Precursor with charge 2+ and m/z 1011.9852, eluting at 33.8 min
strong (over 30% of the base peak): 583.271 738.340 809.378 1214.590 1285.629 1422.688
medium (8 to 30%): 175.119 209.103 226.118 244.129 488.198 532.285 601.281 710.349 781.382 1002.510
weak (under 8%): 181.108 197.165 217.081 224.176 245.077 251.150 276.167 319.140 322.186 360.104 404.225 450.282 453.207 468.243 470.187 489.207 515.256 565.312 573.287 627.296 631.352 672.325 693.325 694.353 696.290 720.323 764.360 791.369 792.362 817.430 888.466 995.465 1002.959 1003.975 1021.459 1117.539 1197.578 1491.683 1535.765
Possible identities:
1. DEDKLHAPDNAWVQQTR	99%
PTMs: none; Formula: C86H131N27O30; Calculated monoisotopic mass: 2021.9555 Da; Error: +0.2 ppm; Explained intensity: 92%; Cleavages seen: 15 of 16; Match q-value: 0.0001; From protein: Glucans biosynthesis protein G (mdoG, P67556); Protein positions: 390-406; Species: Escherichia coli; Neutral mass: 2021.956 Da
Ion assignments:
175.119: y(1)
276.167: y(2)
404.225: y(3)
532.285: y(4)
631.352: y(5)
817.430: y(6)
888.466: y(7)
1002.510: y(8)
1117.539: y(9)
1214.590: y(10)
1285.629: y(11)
1422.688: y(12)
1535.765: y(13)
245.077: b(2)
360.104: b(3)
488.198: b(4)
601.281: b(5)
738.340: b(6)
809.378: b(7)
1021.459: b(9)
1491.683: b(13)
515.256: y(4)-NH3
470.187: b(4)-H2O
583.271: b(5)-H2O
791.369: b(7)-H2O
217.081: a(2)
573.287: a(5)
710.349: a(6)
781.382: a(7)
181.108: internal HA-CO
209.103: internal HA
244.129: internal DK
251.150: internal LH
322.186: internal LHA
450.282: internal KLHA

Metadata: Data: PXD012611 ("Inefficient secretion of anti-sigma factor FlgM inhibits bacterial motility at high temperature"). The origin of the sample is Escherichia coli. The sample: run type: fraction series; material: cells; pool: peptides of all growth temperatures (37°C and 42°C); extract: high pH reversed-phase peptide fraction. Proteins were subjected to digestion with trypsin. Instrument: Q Exactive.